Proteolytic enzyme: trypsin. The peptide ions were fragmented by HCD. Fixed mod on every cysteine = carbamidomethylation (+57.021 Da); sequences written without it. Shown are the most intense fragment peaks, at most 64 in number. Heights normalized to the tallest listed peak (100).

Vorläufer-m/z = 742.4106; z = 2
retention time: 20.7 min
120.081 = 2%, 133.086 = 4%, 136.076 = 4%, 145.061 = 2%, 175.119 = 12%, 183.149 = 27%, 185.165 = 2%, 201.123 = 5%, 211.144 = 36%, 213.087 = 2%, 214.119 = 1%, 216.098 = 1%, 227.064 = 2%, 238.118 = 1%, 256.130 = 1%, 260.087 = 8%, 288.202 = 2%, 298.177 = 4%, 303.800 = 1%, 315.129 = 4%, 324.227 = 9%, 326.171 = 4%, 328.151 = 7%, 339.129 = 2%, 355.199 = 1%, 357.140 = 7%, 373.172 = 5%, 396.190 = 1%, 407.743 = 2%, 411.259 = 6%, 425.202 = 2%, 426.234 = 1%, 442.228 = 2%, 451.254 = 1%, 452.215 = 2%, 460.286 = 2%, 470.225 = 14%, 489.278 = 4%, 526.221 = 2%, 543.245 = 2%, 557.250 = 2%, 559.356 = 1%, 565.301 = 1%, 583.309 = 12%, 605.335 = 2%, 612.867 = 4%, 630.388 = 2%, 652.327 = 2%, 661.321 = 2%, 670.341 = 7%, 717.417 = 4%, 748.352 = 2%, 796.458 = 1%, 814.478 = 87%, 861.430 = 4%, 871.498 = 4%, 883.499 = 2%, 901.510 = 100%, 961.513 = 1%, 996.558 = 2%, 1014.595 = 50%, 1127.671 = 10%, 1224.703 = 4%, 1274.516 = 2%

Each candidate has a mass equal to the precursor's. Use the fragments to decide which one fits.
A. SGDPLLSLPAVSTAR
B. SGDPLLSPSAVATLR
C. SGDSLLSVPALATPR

Option: B; peptide: SGDPLLSPSAVATLR.

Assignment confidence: high
Interpreted peaks: b2 (145.06), y1 (175.12), internal PL-CO (183.15), internal LS (201.12), internal PL (211.14), internal DP (213.09), internal PSA-H2O (238.12), internal PSA (256.13), b3 (260.09), y2 (288.20), internal LSP (298.18), internal PLL (324.23), internal DPL (326.17), b4-H2O (339.13), internal PSAV (355.20), b4 (357.14), y8^2+ (407.74), internal PLLS (411.26), internal PSAVA (426.23), a5 (442.23), y9^2+ (451.25), b5-H2O (452.22), y4 (460.29), b5 (470.23), y5 (559.36), b6-H2O (565.30), b6 (583.31), y12^2+ (612.87), y6 (630.39), b7-H2O (652.33), b7 (670.34), y7 (717.42), y8-H2O (796.46), y8 (814.48), y9-H2O (883.50), y9 (901.51), y10 (1014.60), y11 (1127.67)